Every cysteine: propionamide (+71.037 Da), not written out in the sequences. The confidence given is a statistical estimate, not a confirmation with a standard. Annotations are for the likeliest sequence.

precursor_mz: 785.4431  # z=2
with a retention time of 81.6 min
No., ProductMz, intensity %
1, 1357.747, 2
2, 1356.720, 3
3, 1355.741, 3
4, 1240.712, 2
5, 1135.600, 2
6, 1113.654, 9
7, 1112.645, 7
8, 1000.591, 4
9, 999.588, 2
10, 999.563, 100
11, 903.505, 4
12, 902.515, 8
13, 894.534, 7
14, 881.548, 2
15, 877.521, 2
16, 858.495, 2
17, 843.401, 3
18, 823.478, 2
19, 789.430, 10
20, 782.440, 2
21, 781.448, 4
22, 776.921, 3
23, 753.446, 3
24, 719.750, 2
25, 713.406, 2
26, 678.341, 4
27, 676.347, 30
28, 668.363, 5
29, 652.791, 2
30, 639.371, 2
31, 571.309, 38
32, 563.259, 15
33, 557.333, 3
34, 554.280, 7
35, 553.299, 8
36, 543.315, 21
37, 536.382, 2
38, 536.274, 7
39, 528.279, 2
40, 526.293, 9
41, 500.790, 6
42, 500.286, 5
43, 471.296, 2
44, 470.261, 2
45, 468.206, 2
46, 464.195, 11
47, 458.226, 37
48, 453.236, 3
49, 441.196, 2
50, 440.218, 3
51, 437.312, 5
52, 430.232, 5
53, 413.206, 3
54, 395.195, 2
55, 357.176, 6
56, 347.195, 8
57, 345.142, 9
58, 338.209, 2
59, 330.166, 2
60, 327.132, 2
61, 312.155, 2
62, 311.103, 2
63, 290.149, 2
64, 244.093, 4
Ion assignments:
290.149,y2
464.195,y3
563.259,y4
676.347,y5
789.430,y6
902.515,y7
999.563,y8
500.286,y8²⁺
1112.645,y9
1240.712,y10
1355.741,y11
330.166,b3
458.226,b4
571.309,b5
668.363,b6
781.448,b7
894.534,b8
312.155,b3-H2O
440.218,b4-H2O
441.196,b4-NH3
553.299,b5-H2O
554.280,b5-NH3
430.232,a4
543.315,a5
776.921,precursor-NH3²⁺
244.093,int DQ
327.132,int TDQ-H2O
345.142,int TDQ
357.176,int DQL
437.312,int LPLI
536.382,int PLIIV
500.790,y8²⁺ M+1
1113.654,y9 M+1
Likeliest peptide: LTDQLPLIIVCDR (0.99)
Theoretical neutral mass: 1568.8596 Da | Mass error: +7.7 ppm | Matched intensity: 81% | Cleavages seen: 10 of 12 | Residues whose order the peaks leave open: L1-T2, D12-R13

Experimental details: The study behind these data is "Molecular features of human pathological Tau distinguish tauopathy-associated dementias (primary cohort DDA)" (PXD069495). Organism: Homo sapiens. The sample: material: cerebral cortex; clinical group: chronic traumatic encephalopathy; extract: sarkosyl-insoluble fraction. The peptides result from digestion with trypsin. Mass spectrometer used: timsTOF Pro.